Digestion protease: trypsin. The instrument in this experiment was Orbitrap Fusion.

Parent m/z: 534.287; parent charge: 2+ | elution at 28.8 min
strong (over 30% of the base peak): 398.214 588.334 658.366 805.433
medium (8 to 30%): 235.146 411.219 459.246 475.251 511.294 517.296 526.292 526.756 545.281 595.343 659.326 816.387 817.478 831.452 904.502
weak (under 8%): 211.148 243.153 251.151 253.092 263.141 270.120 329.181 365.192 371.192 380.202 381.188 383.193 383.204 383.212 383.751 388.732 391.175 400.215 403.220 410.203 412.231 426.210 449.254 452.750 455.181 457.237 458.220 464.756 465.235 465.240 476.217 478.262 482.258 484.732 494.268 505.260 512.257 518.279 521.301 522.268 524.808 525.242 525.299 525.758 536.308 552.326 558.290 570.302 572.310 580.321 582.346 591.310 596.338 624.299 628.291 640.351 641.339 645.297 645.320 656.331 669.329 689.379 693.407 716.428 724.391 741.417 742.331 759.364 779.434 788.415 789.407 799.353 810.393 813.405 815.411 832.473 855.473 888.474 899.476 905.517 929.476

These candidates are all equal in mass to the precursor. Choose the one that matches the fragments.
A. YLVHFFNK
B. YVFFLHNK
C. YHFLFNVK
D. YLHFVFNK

Answer: B (YVFFLHNK).

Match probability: 99%
Explained peaks:
398.214	y3
511.294	y4
658.366	y5
805.433	y6
403.220	y6(2+)
904.502	y7
452.750	y7(2+)
263.141	b2
410.203	b3
380.202	y3-H2O
381.188	y3-NH3
494.268	y4-NH3
641.339	y5-NH3
788.415	y6-NH3
789.407	b6-H2O
235.146	a2
365.192	int(LHN)
512.257	int(FLHN)
545.281	int(FFLH)